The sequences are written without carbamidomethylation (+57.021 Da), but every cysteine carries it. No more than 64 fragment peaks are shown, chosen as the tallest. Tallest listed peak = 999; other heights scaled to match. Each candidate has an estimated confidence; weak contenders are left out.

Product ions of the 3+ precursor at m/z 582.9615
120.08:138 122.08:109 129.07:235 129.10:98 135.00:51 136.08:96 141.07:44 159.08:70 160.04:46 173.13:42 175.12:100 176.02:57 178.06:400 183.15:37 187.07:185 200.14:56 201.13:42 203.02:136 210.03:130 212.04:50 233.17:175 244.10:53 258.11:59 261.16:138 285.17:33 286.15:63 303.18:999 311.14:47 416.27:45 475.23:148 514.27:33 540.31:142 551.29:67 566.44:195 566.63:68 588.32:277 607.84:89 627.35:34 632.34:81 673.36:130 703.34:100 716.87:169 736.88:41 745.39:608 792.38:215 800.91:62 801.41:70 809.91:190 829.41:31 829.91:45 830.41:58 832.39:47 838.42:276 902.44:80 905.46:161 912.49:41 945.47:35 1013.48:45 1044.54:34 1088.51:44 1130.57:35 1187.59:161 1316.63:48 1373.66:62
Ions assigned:
129.07,b2
159.08,internal GE-CO
175.12,y1
187.07,internal GE
244.10,internal DQ
258.11,b3
285.17,y2-H2O
286.15,y2-NH3
303.18,y2
475.23,y4
514.27,internal RLED
551.29,y9++
588.32,y5
607.84,y10++
673.36,y11++
703.34,y6
716.87,y12++
736.88,y13-NH3++
745.39,y13++
800.91,y14-H2O++
801.41,y14-H2O++ 13C
809.91,y14++
829.41,y15-H2O++
829.91,y15-NH3++
830.41,y15-NH3++ 13C
832.39,y7
838.42,y15++
945.47,y8
1044.54,b10
Hits: {"AGEGSMLRLEDLGDQR": "very likely"}
Mods: none; Precursor mass error: +14.9 ppm; Intensity explained: 56%; Bonds covered: 14 of 15; Organism: Mus musculus

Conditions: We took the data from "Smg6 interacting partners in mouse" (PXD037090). Sample origin: Mus musculus. Experimental condition: material: testis lysate; treatment: immunoprecipitation with anti-SMG7. The peptides result from digestion with trypsin. The mass spectrometer used was LTQ Orbitrap Elite, with HCD as the fragmentation method.